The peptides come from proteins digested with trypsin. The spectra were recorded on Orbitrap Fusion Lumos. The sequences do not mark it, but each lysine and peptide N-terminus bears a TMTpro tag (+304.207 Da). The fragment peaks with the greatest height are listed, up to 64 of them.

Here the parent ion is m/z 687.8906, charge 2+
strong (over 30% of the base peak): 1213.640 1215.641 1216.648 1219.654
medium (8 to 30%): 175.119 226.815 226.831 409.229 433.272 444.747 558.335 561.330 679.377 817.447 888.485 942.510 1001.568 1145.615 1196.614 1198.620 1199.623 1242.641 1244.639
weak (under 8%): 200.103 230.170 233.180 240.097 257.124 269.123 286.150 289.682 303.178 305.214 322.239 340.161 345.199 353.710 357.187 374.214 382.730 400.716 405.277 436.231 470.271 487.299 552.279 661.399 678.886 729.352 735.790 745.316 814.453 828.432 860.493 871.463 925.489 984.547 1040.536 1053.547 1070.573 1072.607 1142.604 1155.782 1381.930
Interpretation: QQQQALAQR
Confidence: 99%
Theoretical neutral mass: 1373.7700 Da
Precursor error: -2.4 ppm
Explained intensity: 26%
Backbone bonds with an ion: 7 of 8
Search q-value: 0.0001
Precursor neutral mass: 1373.767 Da
Order not fixed by the main ion series: none
Assignments:
175.119  y1
286.150  y2-17
303.178  y2
305.214  whole tag
357.187  y3-17
374.214  y3
405.277  a1
433.272  b1
470.271  y4-17
487.299  y4
558.335  y5
561.330  b2
661.399  a3
678.886  precursor-18^2
679.377  precursor-17^2
814.453  y7
817.447  b4
860.493  a5
871.463  b5-17
888.485  b5
925.489  y8-17
942.510  y8
984.547  b6-17
1001.568  b6
1072.607  b7